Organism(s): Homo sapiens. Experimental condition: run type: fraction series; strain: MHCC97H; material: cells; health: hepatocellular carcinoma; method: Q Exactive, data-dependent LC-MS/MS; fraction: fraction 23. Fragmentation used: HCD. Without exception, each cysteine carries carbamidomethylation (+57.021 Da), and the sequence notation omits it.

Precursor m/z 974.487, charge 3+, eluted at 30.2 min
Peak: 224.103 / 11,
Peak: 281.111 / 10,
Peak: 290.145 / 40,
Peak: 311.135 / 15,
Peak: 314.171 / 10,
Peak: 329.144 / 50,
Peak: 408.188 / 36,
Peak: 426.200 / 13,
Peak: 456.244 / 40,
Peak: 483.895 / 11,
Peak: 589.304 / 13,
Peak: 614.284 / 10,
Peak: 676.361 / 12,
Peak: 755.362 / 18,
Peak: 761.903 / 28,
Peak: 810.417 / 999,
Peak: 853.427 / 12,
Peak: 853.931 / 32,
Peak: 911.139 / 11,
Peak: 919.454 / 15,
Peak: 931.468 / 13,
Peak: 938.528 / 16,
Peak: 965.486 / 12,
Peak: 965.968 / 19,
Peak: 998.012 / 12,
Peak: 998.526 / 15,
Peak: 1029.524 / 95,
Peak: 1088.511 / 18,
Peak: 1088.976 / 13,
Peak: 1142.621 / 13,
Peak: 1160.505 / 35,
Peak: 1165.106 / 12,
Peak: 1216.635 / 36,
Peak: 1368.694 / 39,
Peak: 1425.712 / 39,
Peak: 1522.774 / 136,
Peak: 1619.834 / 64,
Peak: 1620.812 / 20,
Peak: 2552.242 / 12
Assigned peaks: 810.42 y15(2+), 1522.77 y14, 1029.52 y9, 1619.83 y15, 329.14 internal SPGS, 290.15 y2, 1425.71 y13, 1368.69 y12, 853.93 y16(2+), 761.90 y14(2+), 965.97 y19-NH3(2+), 589.30 y5, 1142.62 y10, 965.49 y19-H2O(2+)
Candidate sequences:
  ISKCN[Deamidated]ELKSPGSPPGPELPIETALDDR (confidence 75%)
  ISKCNELKSPGSPPGPELPIETALDDR isolated at M+1 (confidence 15%)
A deamidated peptide is hard to tell from a heavier isotope of the unmodified one.
Protein match: Partitioning defective 3 homolog (PARD3, Q8TEW0)
Organism: Homo sapiens
Measured neutral mass: 2920.439 Da